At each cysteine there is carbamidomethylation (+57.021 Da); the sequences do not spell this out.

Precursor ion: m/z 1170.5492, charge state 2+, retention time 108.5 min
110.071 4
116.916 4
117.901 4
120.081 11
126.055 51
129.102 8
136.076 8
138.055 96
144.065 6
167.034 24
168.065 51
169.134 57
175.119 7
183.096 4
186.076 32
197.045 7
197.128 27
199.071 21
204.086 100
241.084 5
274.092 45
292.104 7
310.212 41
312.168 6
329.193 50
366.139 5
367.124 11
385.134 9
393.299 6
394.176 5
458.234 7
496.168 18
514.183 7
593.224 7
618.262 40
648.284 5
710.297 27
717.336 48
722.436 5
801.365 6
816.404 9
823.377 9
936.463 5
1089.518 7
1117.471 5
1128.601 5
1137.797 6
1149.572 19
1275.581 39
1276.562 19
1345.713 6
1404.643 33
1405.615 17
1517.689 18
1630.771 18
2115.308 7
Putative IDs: {"[-17.0265]-QEGSEPVLLEGECLVVCEPGR": 0.99}
PTMs: cyclisation to pyroglutamate on the N-terminus
Calculated monoisotopic mass: 2339.0773 Da
Share of listed intensity explained: 38%
Bonds covered: 14 of 20
Source protein: Cerebellin-3 (CBLN3, Q6UW01)
Residues: 33-53
Taxon: Homo sapiens
Precursor neutral mass: 2339.084 Da
Peak assignments:
110.071 4 ?
116.916 4 ?
117.901 4 ?
120.081 11 ?
126.055 51 ?
129.102 8 ?
136.076 8 ?
138.055 96 ?
144.065 6 ?
167.034 24 ?
168.065 51 ?
169.134 57 ?
175.119 7 y1
183.096 4 ?
186.076 32 ?
197.045 7 ?
197.128 27 ?
199.071 21 ?
204.086 100 ?
241.084 5 b2
274.092 45 ?
292.104 7 ?
310.212 41 int. PVL
312.168 6 y3-NH3
329.193 50 y3
366.139 5 ?
367.124 11 b4-H2O
385.134 9 b4
393.299 6 ?
394.176 5 ?
458.234 7 y4
496.168 18 b5-H2O
514.183 7 b5
593.224 7 b6-H2O
618.262 40 y5
648.284 5 ?
710.297 27 b7
717.336 48 y6
722.436 5 ?
801.365 6 ?
816.404 9 y7
823.377 9 b8
936.463 5 b9
1089.518 7 y9
1117.471 5 ?
1128.601 5 ?
1137.797 6 ?
1149.572 19 ?
1275.581 39 y11
1276.562 19 ?
1345.713 6 ?
1404.643 33 y12
1405.615 17 ?
1517.689 18 y13
1630.771 18 y14
2115.308 7 ?

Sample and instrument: Derived from Homo sapiens. The sample: material: cerebrospinal fluid; method: label-free nanoLC-MS/MS, Q Exactive DDA Top12. Ion dissociation was performed by HCD.